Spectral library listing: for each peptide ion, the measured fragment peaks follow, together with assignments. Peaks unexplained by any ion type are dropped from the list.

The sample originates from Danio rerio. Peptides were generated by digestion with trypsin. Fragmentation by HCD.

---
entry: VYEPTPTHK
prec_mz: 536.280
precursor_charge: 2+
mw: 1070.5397
productMz: [129.103,130.087,136.076,147.113,171.113,199.109,235.145,263.140,265.120,266.162,284.173,293.114,331.686,340.692,392.182,396.207,464.263,482.273,534.269,583.321,662.366,680.375,791.406,809.420,972.479]
h: [27,5,83,8,5,9,100,41,9,5,15,13,3,7,4,14,10,43,6,10,15,68,36,12,7]
assignment: ["y1-H2O","y1-NH3","Y immonium","y1","int. PT-CO","int. PT","a2","b2","int. YE-CO","y2-H2O","y2","int. YE","y6-H2O++","y6++","b3","y7-H2O++","y4-H2O","y4","int. PTPTH","y5","y6-H2O","y6","y7-H2O","y7","y8"]
Posterior probability: 0.99

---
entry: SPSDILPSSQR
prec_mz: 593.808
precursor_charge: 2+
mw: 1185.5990
productMz: [157.097,175.119,185.092,244.130,254.114,272.125,282.109,300.120,316.151,369.141,385.209,387.152,413.204,472.241,477.242,482.225,500.236,526.289,550.292,556.284,557.268,574.295,670.353,687.380,800.464,915.491,984.512,1002.523]
h: [28,10,20,7,4,4,3,15,4,7,6,29,8,14,4,5,11,3,3,3,8,100,3,50,22,21,3,38]
assignment: ["a2","y1","b2","a3","b3-H2O","b3","int. PSD-H2O","int. PSD","int. SDI","b4-H2O","int. LPSS","b4","int. PSDI","a5","y4","b5-H2O","b5","int. PSDIL","y10++","y5-H2O","y5-NH3","y5","y6-NH3","y6","y7","y8","y9-H2O","y9"]
Posterior probability: 0.99

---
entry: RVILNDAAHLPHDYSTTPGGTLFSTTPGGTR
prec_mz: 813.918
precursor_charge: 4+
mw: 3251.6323
productMz: [244.136,313.151,470.237,484.929,487.263,495.779,552.321,588.311,674.848,689.359,711.416,726.891,776.391,808.422,842.932,853.492,893.457,902.461,923.460,943.981,952.986,990.550,1036.544,1058.530,1075.639,1100.053,1103.634,1109.058,1348.688]
h: [10,16,10,9,62,19,10,22,11,39,16,19,92,13,8,15,17,7,100,47,33,15,16,10,12,25,54,14,12]
assignment: ["y5++","int. TPGG","y5-NH3","b13+++","y5","b9++","b10++","y6","y14++","y7","b6","b13++","y8","b14++","b15-H2O++","b8","b16-H2O++","b16++","y9","b17-H2O++","b17++","b9","y10","b20++","a10","b21-H2O++","b10","b21++","y14"]
Posterior probability: 0.99

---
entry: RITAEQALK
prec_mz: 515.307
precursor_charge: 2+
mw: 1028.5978
productMz: [129.103,130.087,147.113,260.198,286.166,331.234,350.194,442.278,506.793,571.322,671.384,699.380,742.422,753.392,770.418,855.508,883.502]
h: [58,44,62,25,9,7,16,11,10,45,7,52,44,8,100,42,36]
assignment: ["y1-H2O","y1-NH3","y1","y2","b5++","y3","b6++","b4","precursor-NH3++","b5","a6","b6","a7","b7-NH3","b7","a8","b8"]
Posterior probability: 0.98

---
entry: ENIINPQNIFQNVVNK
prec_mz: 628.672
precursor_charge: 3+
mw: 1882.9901
productMz: [200.140,226.083,226.119,228.135,244.094,261.156,276.135,339.168,340.163,357.177,360.226,390.178,452.251,453.246,470.263,489.246,573.339,584.305,650.855,684.370,701.395,848.464,961.549,1075.595]
h: [26,43,60,27,86,49,22,41,59,51,34,24,19,20,20,20,32,30,17,18,34,100,18,36]
assignment: ["int. NI-CO","b2-H2O","int. PQ","int. NI","b2","y2","int. FQ","b3-H2O","int. NPQ","b3","y3","int. FQN","b4-H2O","int. INPQ","b4","int. FQNV","y5","b5","y11++","y6-NH3","y6","y7","y8","y9"]
Posterior probability: 0.99